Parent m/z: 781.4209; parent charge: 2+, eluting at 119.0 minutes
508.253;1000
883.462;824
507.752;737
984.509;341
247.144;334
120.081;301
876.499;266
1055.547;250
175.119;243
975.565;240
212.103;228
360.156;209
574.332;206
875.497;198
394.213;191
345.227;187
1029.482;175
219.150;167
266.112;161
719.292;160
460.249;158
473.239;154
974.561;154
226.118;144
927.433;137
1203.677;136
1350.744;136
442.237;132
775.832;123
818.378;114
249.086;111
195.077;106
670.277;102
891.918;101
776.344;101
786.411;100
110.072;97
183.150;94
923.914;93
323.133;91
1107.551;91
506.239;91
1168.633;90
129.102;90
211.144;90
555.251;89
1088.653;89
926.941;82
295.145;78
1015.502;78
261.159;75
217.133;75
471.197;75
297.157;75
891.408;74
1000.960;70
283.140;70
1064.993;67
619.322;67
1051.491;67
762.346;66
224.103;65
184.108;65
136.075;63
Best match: VFFLATPPDSGALAR (confident, 99%)
Elemental formula: C73H112N18O20
Calculated mass: 1560.8300 Da
Cleavages seen: 8 of 14
Source protein: Sorbitol dehydrogenase (DPMN_051094, A0A9D4HMZ2)
Observed mass: 1560.827 Da
Peptide ends: one end was not made by the enzyme
Assigned peaks: 175.12 y1, 574.33 y6, 786.41 y8, 883.46 y9, 442.24 y9(2+), 984.51 y10, 1055.55 y11, 1168.63 y12, 247.14 b2, 394.21 b3, 219.15 a2, 120.08 Imm-F

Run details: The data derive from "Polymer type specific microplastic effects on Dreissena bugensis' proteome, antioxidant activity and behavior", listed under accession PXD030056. Sample source (organism): Dreissena rostriformis bugensis. Sample conditions: material: digestive gland. The proteins had been digested by trypsin. Analysis was carried out on Q Exactive HF-X.